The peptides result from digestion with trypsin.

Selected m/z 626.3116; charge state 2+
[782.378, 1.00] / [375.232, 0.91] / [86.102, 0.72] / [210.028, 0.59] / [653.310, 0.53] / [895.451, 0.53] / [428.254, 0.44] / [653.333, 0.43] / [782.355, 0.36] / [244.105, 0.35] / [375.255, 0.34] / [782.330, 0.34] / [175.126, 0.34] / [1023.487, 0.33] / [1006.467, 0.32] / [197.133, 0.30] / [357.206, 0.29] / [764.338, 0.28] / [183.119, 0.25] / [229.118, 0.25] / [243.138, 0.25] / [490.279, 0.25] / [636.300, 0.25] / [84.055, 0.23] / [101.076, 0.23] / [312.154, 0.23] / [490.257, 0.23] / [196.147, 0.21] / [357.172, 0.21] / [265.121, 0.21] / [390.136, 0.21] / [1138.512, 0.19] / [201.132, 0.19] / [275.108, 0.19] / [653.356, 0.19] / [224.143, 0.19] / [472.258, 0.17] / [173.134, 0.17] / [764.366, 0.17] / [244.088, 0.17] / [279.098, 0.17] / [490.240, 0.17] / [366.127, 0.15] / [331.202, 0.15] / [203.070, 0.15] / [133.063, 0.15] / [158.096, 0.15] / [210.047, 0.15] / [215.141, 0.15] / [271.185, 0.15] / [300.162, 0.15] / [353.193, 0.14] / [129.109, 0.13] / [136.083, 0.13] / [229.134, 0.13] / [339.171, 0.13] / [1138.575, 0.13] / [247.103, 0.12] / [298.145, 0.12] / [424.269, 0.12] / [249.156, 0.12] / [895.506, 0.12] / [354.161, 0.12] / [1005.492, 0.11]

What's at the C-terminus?
R = arginine.

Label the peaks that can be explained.
175.126  y1+
375.232  y3+
490.257  y4+
653.333  y5+
782.378  y6+
895.451  y7+
1023.487  y8+
1138.512  y9+
229.118  b2+
357.172  b3+
158.096  y1-NH3+
271.185  y2-NH3+
472.258  y4-H2O+
636.300  y5-NH3+
764.366  y6-H2O+
1005.492  y8-H2O+
1006.467  y8-NH3+
339.171  b3-H2O+
366.127  YDS internal

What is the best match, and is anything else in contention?
LDQLEYDSLR
Match confidence: high

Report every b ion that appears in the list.
b2 and b3.